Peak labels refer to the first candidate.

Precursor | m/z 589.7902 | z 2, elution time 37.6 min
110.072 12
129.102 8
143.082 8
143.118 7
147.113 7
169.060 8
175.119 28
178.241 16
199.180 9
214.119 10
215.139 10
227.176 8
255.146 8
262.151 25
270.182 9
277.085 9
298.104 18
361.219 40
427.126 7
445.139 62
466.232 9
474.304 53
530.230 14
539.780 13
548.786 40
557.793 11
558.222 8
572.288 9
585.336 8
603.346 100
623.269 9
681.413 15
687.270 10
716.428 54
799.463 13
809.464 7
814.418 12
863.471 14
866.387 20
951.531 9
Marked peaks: 603.35 y5+ | 445.14 b4-H2O+ | 716.43 y6+ | 474.30 y4+ | 361.22 y3+ | 175.12 y1+ | 262.15 y2+ | 298.10 b3-H2O+ | 863.47 y7+ | 799.46 y7-CH4SO+ | 557.79 p-CH4SO++ | 687.27 b6-H2O+ | 277.09 int EM[Oxidation] | 558.22 b5-H2O+ | 169.06 b2-H2O+ | 585.34 y5-H2O+
Rank 1: EGEM[Oxidation]IEIVSR
How sure: firm
Formula: C48H83N13O19S
Monoisotopic mass: 1177.5649 Da
Mass error: +0.8 ppm
Backbone bonds with an ion: 7 of 9

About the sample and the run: The biological material was derived from Moorella thermoacetica ATCC 39073. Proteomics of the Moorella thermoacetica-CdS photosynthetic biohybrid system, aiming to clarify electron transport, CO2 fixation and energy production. Conditions of this sample: strain: ATCC 39073. enzyme=trypsin. Fragmentation: HCD; instrument: Orbitrap Fusion Lumos.